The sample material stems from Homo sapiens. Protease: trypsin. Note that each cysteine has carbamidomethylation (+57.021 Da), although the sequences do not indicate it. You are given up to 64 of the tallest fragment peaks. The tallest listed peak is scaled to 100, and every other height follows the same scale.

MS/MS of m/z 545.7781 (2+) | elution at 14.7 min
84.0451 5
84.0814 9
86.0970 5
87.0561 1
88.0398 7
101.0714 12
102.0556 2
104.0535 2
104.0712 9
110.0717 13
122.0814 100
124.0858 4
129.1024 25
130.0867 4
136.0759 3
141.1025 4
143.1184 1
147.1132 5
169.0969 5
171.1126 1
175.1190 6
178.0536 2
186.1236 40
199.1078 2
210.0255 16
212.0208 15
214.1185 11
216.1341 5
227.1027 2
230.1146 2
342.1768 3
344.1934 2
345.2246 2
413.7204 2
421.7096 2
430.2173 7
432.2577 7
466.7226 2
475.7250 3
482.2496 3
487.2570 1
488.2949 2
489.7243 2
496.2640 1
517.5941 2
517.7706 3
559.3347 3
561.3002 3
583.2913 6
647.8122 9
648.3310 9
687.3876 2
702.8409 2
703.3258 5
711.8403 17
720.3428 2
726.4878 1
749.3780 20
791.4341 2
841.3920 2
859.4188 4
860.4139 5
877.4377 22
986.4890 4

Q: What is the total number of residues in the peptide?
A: Its length is 10 residues.

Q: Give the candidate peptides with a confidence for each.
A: NVQTSESGLR 0.99

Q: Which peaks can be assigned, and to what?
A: immonium E-H2O at 84.0451 | immonium L/I at 86.0970 | a1 at 87.0561 | immonium Q at 101.0714 | immonium E at 102.0556 | y1 at 175.1190 | a2 at 186.1236 | b2 at 214.1185 | b3 at 342.1768 | y3 at 345.2246 | y8-H2O 2+ at 430.2173 | y4 at 432.2577 | y5 at 561.3002 | y6 at 648.3310 | y7 at 749.3780 | y8-H2O at 859.4188 | y8-NH3 at 860.4139 | y8 at 877.4377

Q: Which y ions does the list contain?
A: y1, y3, y4, y5, y6, y7 and y8.